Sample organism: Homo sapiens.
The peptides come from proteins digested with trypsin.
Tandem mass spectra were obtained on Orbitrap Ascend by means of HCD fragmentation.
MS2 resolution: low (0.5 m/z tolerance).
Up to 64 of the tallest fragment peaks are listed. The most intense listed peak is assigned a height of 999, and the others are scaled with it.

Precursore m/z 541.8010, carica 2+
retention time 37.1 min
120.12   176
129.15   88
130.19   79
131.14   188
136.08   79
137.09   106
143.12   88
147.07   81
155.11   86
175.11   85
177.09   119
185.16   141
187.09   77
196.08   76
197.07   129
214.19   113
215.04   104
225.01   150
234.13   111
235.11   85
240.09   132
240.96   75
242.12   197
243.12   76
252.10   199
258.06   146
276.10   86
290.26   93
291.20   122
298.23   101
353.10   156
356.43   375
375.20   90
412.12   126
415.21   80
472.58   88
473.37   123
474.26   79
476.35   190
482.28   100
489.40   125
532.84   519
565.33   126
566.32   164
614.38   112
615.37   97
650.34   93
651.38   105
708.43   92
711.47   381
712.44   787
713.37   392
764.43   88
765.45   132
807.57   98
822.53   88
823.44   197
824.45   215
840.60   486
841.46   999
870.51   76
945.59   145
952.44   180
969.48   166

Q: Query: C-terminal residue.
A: Lysine, written K.

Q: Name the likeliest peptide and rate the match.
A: QIEPSLYPK[Label:13C(6)15N(2)]
Certainty: 0.98

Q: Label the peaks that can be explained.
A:
* 155.11 = y1 +K[Label:13C(6)15N(2)]
* 252.10 = y2 +P
* 415.21 = y3 +Y
* 712.44 = y6 +PSL
* 841.46 = y7 +E
* 242.12 = b2 +QI
* 137.09 = y1-H2O
* 234.13 = y2-H2O
* 823.44 = y7-H2O
* 824.45 = y7-NH3
* 225.01 = b2-NH3
* 353.10 = b3-H2O
* 650.34 = b6-H2O
* 651.38 = b6-NH3
* 214.19 = a2
* 532.84 = precursor-H2O²⁺
* 136.08 = immonium Y
* 713.37 = y6 iso1

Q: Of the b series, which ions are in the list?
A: b2.

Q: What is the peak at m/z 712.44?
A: The peak at m/z 712.44 belongs to y6, i.e. the last 6 residues (PSLYPK), charge 1+.

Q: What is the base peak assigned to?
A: m/z 841.46 is identified as y7, representing the last 7 residues (EPSLYPK), charge 1+.

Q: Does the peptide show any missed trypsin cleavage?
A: No missed cleavages.